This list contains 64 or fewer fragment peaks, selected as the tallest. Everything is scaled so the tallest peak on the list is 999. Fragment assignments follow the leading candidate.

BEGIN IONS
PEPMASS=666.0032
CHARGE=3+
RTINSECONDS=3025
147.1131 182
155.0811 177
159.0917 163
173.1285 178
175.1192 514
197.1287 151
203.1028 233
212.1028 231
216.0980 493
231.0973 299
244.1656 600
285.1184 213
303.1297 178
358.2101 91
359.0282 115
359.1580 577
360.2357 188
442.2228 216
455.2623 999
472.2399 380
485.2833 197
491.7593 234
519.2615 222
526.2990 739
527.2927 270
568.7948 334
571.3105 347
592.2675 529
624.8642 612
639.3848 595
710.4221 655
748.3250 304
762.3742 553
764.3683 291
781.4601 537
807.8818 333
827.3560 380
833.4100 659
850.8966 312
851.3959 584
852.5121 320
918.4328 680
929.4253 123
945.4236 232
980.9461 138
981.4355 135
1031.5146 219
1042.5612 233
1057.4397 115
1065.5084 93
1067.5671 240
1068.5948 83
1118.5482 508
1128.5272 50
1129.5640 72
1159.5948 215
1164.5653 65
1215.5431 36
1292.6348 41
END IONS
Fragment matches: 147.11 (y1), 244.17 (y2), 358.21 (y3), 455.26 (y4), 526.30 (y5), 639.38 (y6), 710.42 (y7), 781.46 (y8), 231.10 (b2), 359.16 (b3), 472.24 (b4), 571.31 (b5), 929.43 (b8), 1215.54 (b11), 203.10 (a2)
Putative peptide: TEQIVNEDSQAAALAPNPK
ID confidence: secure
Mods: none | Monoisotopic mass: 1994.9909 Da | Share of listed intensity explained: 35% | Backbone bonds with an ion: 13 of 18 | Source protein: Telomere-associated protein RIF1 (Rif1, Q6PR54) | Organism: Mus musculus | Order not shown by the fragments: T1-E2, N6-D8, S9-A11

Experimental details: Sample origin: Mus musculus. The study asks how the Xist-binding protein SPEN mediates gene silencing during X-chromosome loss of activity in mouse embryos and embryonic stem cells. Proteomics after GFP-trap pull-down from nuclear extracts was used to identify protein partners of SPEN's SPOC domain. Sample details: material: nuclear extract; extract: GFP-trap immunoprecipitate. Protease for the digest: trypsin. MS/MS on Q Exactive HF-X, fragmentation by HCD.